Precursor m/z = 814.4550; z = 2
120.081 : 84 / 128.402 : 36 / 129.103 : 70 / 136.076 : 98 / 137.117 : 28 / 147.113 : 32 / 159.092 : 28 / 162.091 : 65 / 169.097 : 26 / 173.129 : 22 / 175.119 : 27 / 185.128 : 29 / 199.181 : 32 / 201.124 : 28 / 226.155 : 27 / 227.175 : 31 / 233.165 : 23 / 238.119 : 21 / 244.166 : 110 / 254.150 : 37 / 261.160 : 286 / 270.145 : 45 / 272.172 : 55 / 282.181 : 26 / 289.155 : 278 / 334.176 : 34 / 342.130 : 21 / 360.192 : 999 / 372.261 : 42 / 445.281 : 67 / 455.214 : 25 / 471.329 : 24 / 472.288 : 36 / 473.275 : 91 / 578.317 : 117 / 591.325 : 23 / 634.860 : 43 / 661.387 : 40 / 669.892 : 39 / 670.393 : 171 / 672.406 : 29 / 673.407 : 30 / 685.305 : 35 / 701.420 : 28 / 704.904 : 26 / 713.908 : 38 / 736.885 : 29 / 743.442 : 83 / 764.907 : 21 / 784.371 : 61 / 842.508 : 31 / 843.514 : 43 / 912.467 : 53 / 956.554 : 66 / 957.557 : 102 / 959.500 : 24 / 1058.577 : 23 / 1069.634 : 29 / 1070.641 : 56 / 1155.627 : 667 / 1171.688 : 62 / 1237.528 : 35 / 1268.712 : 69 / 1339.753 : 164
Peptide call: [Delta:H(2)C(2)]-VYALPEDITEVKPK
Est. probability: 80%
Could also be: another sequence or form (20%)
Ion assignments: 129.103 -> y1-H2O | 136.076 -> imm(Y) | 147.113 -> y1 | 185.128 -> internal-AL | 226.155 -> y2-H2O | 244.166 -> y2 | 261.160 -> a2 | 282.181 -> internal-ALP | 289.155 -> b2 | 342.130 -> internal-PED | 360.192 -> b3 | 372.261 -> y3 | 445.281 -> a4 | 455.214 -> internal-LPED | 471.329 -> y4 | 473.275 -> b4 | 578.317 -> y10 2+ | 634.860 -> y11 2+ | 685.305 -> internal-PEDITE | 701.420 -> y6 | 1058.577 -> y9 | 1155.627 -> y10 | 1268.712 -> y11 | 1339.753 -> y12

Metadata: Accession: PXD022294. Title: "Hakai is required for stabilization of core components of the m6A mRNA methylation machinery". The analysed material came from Drosophila melanogaster. The sample: strain: S2R+; material: cells; silac mix: Hakai knockdown (heavy) vs lacZ control knockdown (light), forward. Digestion was done with trypsin. Setup: Q Exactive Plus, HCD.